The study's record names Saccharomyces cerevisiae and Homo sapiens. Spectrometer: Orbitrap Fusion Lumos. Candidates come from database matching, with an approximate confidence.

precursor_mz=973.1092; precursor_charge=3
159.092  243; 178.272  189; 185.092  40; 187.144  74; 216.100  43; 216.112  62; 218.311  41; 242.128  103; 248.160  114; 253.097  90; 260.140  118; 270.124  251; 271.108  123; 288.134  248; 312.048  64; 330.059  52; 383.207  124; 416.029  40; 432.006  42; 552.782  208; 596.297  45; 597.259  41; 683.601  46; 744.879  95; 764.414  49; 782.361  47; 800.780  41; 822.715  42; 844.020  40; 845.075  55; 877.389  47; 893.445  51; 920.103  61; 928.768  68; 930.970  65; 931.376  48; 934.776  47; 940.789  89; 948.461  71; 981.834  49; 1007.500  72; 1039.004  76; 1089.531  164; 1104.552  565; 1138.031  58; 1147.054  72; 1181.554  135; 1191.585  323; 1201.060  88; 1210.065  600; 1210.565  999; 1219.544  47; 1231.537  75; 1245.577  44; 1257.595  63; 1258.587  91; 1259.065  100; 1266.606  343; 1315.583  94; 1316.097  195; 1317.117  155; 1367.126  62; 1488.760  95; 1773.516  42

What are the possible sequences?
WTIGS[Phospho]DTESSREPSISPNENTTSITK
Confidence in the match: 85%
Could also be: WTIGSDT[Phospho]ESSREPSISPNENTTSITK, probability 5%

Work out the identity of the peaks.
y2+ at 248.16; y7+ at 764.41; y9+ at 1007.50; y10+ at 1104.55; y10++ at 552.78; y11+ at 1191.59; y11++ at 596.30; y14+ at 1488.76; y14++ at 744.88; y17++ at 930.97; y19++ at 1039.00; y20++ at 1089.53; y21++ at 1147.05; y23++ at 1259.07; y24++ at 1315.58; y24+++ at 877.39; b2+ at 288.13; y21-H2O++ at 1138.03; y22-H3PO4++ at 1181.55; y23-H3PO4++ at 1210.07; y24-H3PO4++ at 1266.61; y25-H3PO4++ at 1317.12; b2-H2O+ at 270.12; b3-H2O+ at 383.21; a2+ at 260.14; internal-PS at 185.09; internal-NT at 216.10; immonium W at 159.09; y23-H3PO4++ isotope at 1210.57; y24++ isotope at 1316.10